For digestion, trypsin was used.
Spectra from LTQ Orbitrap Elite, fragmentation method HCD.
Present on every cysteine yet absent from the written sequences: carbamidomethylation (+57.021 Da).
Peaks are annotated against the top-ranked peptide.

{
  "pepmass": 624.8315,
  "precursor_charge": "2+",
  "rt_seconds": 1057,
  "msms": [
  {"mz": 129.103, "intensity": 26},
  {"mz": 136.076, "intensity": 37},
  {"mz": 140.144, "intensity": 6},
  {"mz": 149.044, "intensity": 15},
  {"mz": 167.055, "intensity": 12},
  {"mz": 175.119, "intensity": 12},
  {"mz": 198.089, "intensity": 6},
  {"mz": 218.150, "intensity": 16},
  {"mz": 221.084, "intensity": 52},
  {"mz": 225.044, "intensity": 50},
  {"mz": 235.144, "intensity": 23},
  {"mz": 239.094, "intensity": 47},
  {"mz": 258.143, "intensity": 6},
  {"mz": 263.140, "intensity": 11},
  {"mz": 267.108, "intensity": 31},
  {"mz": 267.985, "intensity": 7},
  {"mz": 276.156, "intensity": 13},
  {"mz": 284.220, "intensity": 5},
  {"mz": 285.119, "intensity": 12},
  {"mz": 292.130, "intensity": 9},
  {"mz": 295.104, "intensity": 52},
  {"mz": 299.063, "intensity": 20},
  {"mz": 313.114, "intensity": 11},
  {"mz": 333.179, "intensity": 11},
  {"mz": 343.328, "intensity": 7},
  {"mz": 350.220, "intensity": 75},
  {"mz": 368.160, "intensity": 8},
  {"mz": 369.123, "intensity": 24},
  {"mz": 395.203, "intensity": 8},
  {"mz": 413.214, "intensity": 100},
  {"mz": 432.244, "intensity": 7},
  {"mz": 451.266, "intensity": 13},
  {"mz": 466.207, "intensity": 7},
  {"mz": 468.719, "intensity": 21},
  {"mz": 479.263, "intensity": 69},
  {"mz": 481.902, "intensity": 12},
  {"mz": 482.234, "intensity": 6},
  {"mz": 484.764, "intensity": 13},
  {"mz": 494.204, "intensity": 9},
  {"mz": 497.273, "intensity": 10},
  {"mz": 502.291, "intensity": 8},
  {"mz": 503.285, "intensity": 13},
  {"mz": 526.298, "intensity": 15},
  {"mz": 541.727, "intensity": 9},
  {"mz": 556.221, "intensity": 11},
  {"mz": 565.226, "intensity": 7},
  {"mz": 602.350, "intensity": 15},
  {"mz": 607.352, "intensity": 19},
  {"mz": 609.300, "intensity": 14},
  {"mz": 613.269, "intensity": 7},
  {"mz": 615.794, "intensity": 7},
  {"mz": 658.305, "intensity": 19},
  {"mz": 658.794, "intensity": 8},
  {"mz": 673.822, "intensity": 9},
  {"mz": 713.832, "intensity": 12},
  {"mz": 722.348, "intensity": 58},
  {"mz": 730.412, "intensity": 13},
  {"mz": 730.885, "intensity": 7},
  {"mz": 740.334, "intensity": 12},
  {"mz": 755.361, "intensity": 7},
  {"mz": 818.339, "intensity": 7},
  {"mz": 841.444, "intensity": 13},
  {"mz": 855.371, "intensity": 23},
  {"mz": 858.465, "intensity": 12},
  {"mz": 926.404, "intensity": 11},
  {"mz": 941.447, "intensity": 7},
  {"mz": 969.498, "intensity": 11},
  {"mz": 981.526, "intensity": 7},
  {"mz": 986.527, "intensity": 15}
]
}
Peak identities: 129.103 y1-H2O, 136.076 imm(Y), 218.150 y2, 235.144 a2, 263.140 b2, 333.179 y3, 432.244 y4, 503.285 y5, 602.350 y6, 730.412 y7, 841.444 y8-NH3, 858.465 y8, 969.498 y9-NH3, 986.527 y9
Assignment: VYQQQVAVN[Deamidated]AK (prob. 0.99)
Mods: deamidation on N9
Elemental formula: C55H89N15O18
Theoretical neutral mass: 1247.6510 Da
Error: -2.0 ppm
Matched intensity: 18%
Observed mass: 1247.648 Da
Order taken from the database: V1-Y2, A10-K11